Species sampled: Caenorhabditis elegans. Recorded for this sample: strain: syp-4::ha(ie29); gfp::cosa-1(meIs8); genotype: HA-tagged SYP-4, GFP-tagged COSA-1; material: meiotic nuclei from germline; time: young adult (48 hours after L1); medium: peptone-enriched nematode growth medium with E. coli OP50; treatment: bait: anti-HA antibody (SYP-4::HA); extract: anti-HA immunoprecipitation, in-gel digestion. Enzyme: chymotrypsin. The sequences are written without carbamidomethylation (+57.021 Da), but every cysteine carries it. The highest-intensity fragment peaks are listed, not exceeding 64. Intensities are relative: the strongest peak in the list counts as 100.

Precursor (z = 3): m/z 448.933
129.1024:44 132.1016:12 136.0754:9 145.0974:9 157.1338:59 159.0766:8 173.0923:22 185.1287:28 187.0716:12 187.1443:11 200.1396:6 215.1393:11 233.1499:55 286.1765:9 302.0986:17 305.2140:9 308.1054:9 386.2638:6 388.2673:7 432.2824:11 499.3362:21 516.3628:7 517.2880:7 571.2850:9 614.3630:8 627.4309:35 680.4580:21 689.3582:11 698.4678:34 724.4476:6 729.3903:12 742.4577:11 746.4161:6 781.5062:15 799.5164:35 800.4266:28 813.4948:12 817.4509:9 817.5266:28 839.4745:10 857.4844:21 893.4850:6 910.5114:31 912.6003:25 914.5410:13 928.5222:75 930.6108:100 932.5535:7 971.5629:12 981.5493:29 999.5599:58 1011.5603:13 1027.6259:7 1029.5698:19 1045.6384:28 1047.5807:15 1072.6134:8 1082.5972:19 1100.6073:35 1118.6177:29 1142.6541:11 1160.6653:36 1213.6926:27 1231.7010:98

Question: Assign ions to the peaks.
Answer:
mz,ion
132.1016,y_1 +L
233.1499,y_2 +T
432.2824,y_4 +KA
817.5266,y_7 +RTK
930.6108,y_8 +I
1045.6384,y_9 +D
1160.6653,y_10 +D
1231.7010,y_11 +A
185.1287,b_2 +LA
1213.6926,b_11
215.1393,y_2-H2O
286.1765,y_3-H2O
799.5164,y_7-H2O
912.6003,y_8-H2O
1027.6259,y_9-H2O
1142.6541,y_10-H2O
157.1338,a_2
145.0974,int. AT-CO
159.0766,int. AD-CO
173.0923,int. AT
187.0716,int. AD
200.1396,int. KA
302.0986,int. ADD
499.3362,int. IRTK

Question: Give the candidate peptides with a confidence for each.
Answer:
1. LADDIRTKKATL (99%)

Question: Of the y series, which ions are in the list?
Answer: y1, y2, y4, y7, y8, y9, y10 and y11.

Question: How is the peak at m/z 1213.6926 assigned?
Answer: The signal at m/z 1213.6926 is annotated b_11: the first 11 residues (LADDIRTKKAT), charge 1+.

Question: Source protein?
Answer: Synaptonemal complex protein 4 (syp-4, Q9N5K3), residues 195 to 206.